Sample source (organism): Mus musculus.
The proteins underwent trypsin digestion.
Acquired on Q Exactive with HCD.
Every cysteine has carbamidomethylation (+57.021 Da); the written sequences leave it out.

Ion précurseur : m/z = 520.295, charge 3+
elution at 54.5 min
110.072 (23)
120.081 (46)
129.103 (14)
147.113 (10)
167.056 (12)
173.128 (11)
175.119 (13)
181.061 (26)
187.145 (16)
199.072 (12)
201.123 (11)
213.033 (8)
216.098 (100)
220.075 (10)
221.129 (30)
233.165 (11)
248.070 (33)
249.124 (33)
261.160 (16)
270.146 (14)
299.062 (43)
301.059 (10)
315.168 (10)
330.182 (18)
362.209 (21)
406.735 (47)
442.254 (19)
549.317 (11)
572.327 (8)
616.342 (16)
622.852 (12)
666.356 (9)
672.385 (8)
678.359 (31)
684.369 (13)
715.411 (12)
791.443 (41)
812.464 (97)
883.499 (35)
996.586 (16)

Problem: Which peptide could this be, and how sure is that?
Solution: SQVTFLAPVTRPDK - 0.99

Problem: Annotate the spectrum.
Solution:
F immonium: 120.081
y_1-H2O: 129.103
y_1: 147.113
int VT-CO: 173.128
b_2-NH3: 199.072
int VT: 201.123
b_2: 216.098
int TF-CO: 221.129
int FL-CO: 233.165
int TF: 249.124
int FL: 261.160
b_3: 315.168
int TFL: 362.209
y_7++: 406.735
y_8++: 442.254
y_10++: 572.327
y_5: 616.342
y_11++: 622.852
int PVTRPD: 666.356
y_12++: 672.385
y_6: 715.411
y_7: 812.464
y_8: 883.499
y_9: 996.586

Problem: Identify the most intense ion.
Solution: Identity of m/z 216.098: b_2 - the first 2 residues (SQ), charge 1+.

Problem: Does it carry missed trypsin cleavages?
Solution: No missed sites.

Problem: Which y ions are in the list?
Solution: y1, y5, y6, y7, y8, y9, y10, y11 and y12.

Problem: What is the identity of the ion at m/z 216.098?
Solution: Assignment for m/z 216.098: b_2, i.e. the first 2 residues (SQ), charge 1+.